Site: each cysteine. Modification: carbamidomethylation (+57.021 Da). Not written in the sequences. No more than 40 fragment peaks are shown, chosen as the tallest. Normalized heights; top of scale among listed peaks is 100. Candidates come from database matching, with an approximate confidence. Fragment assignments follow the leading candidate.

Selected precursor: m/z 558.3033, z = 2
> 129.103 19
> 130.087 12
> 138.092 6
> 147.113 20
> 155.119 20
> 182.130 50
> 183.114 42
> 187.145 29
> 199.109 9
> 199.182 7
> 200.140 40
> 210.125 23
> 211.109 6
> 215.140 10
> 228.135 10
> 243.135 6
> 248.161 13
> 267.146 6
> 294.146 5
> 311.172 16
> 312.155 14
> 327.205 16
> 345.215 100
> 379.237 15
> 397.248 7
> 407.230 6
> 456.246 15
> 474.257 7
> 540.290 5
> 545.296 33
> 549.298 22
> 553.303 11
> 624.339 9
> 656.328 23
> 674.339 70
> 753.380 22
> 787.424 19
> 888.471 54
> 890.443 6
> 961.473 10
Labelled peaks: y1 (147.113), y2 (248.161), y3 (345.215), y4 (474.257), y5 (545.296), y6 (674.339), y7 (787.424), y8 (888.471), b2 (228.135), y1-H2O (129.103), y1-NH3 (130.087), y3-H2O (327.205), y4-H2O (456.246), y6-H2O (656.328), b2-H2O (210.125), b2-NH3 (211.109), b3-H2O (311.172), b3-NH3 (312.155), b5-H2O (553.303), b6-H2O (624.339), b7-H2O (753.380), a2 (200.140), prec-H2O^2 (549.298), int. TI-CO (187.145), int. PT (199.109), int. TI (215.140), int. IE (243.135)
Shortlist:
1. QVTIEAQ(deam)PTK [very high]
Source protein: Pregnancy-specific beta-1-glycoprotein 8 (PSG8, Q9UQ74)

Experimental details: The sample was prepared from Homo sapiens. Fragmentation | HCD.